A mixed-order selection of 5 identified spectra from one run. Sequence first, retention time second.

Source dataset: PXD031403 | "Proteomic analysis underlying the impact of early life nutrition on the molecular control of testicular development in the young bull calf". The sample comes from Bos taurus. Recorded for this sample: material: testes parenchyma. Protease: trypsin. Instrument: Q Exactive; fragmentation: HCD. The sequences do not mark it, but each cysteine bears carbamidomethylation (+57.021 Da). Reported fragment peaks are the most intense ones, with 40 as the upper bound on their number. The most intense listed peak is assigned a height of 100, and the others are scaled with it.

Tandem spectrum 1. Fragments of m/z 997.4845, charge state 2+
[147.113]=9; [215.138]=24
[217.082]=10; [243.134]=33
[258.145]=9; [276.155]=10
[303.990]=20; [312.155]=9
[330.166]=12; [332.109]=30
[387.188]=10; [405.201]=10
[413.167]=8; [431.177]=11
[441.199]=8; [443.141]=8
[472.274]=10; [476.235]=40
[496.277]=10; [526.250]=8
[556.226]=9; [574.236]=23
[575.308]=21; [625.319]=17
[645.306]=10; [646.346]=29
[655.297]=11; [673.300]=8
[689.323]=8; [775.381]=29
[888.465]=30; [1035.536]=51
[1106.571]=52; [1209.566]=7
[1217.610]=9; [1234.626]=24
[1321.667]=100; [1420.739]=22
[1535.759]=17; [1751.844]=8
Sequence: LESEDVSQAFLEAVAEEK [almost certain, 99%]
Fragment assignments: 1321.667 (y12); 1106.571 (y10); 1035.536 (y9); 476.235 (y4); 243.134 (b2); 332.109 (int SED); 888.465 (y8); 646.346 (y6); 775.381 (y7); 1234.626 (y11); 215.138 (a2); 574.236 (b5); 1420.739 (y13); 575.308 (y5); 1535.759 (y14); 330.166 (b3); 655.297 (b6-H2O); 431.177 (int SEDV); 387.188 (y3-H2O); 276.155 (y2); 645.306 (a6); 405.201 (y3); 217.082 (int ES); 147.113 (y1); 556.226 (b5-H2O); 1217.610 (y11-NH3); 312.155 (b3-H2O); 258.145 (y2-H2O); 441.199 (b4-H2O); 673.300 (b6); 1751.844 (y16)
tR = 96.1 min

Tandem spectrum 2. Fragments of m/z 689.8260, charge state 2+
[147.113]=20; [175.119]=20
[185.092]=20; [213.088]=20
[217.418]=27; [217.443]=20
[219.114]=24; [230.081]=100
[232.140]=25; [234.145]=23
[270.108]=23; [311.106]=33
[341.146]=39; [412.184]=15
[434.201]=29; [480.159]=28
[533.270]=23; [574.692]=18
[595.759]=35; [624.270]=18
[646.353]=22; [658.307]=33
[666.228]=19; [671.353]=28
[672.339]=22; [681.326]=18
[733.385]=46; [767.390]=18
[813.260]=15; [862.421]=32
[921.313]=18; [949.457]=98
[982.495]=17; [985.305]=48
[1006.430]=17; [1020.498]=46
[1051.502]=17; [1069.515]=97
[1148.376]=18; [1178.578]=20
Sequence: EASAASESLVSN(+0.98)GR [highly likely, 95%]
Fragment assignments: 949.457 (y9); 733.385 (y7); 1020.498 (y10); 341.146 (b4-H2O); 862.421 (y8); 434.201 (y4); 232.140 (y2); 533.270 (y5); 270.108 (b3-H2O); 646.353 (y6); 1178.578 (y12); 175.119 (y1); 412.184 (b5-H2O)
tR = 31.6 min

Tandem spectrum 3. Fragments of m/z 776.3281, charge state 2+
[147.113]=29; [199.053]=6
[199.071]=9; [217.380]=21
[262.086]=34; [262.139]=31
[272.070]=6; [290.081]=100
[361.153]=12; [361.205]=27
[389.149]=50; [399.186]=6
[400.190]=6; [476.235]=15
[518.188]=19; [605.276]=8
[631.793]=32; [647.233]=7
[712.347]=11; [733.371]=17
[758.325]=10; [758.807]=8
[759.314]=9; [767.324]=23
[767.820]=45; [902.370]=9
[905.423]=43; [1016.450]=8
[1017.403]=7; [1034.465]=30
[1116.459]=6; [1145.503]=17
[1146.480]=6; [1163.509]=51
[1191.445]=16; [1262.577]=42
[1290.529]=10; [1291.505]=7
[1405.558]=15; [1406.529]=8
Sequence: CEVEEGDKEDVDK [almost certain, 99%]
Fragment assignments: 290.081 (b2); 1163.509 (y10); 389.149 (b3); 767.820 (parent-NH3^2); 905.423 (y8); 1262.577 (y11); 262.086 (a2); 631.793 (y11^2); 262.139 (y2); 1034.465 (y9); 147.113 (y1); 361.205 (y3); 767.324 (parent-H2O^2); 518.188 (b4); 1145.503 (y10-H2O); 733.371 (y6); 1191.445 (b10); 476.235 (y4); 1405.558 (b12); 361.153 (a3); 1290.529 (b11); 1016.450 (y9-H2O); 605.276 (y5); 647.233 (b5); 1146.480 (y10-NH3); 272.070 (b2-H2O)
tR = 24.3 min

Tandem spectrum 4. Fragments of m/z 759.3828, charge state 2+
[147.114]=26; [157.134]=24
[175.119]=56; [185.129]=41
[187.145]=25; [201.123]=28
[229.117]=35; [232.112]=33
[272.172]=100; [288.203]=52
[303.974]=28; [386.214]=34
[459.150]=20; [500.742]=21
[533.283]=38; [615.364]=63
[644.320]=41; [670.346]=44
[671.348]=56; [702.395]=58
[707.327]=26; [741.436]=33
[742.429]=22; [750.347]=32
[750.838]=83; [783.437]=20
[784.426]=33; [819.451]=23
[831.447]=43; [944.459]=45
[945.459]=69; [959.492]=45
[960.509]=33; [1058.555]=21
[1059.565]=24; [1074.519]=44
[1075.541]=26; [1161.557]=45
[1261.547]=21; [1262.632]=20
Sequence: ALATSN(+0.98)GAESPPVFR [almost certain, 99%]
Fragment assignments: 615.364 (y5); 702.395 (y6); 175.119 (y1); 1161.557 (y11); 959.492 (y9); 1074.519 (y10); 831.447 (y7); 185.129 (b2); 157.134 (a2)
tR = 55.3 min

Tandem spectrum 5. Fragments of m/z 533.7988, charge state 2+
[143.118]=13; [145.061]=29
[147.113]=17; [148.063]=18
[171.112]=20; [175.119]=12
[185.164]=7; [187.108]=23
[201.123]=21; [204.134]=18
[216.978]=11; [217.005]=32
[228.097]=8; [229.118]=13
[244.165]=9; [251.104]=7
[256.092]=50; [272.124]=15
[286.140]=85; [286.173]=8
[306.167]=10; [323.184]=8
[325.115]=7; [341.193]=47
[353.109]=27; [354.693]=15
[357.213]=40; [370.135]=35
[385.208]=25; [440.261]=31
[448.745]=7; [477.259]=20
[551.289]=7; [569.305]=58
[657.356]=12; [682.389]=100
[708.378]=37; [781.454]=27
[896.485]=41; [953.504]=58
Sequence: LGDVIEVHGK [almost certain, 99%]
Fragment assignments: 682.389 (y6); 286.140 (b3); 953.504 (y9); 569.305 (y5); 341.193 (y3); 896.485 (y8); 357.213 (a4); 440.261 (y4); 781.454 (y7); 385.208 (b4); 187.108 (y2-NH3); 201.123 (int EV-CO); 171.112 (b2); 477.259 (y9^2); 204.134 (y2); 147.113 (y1); 272.124 (int GDV); 143.118 (a2); 229.118 (int EV); 323.184 (y3-H2O); 551.289 (y5-H2O); 448.745 (y8^2)
tR = 46.8 min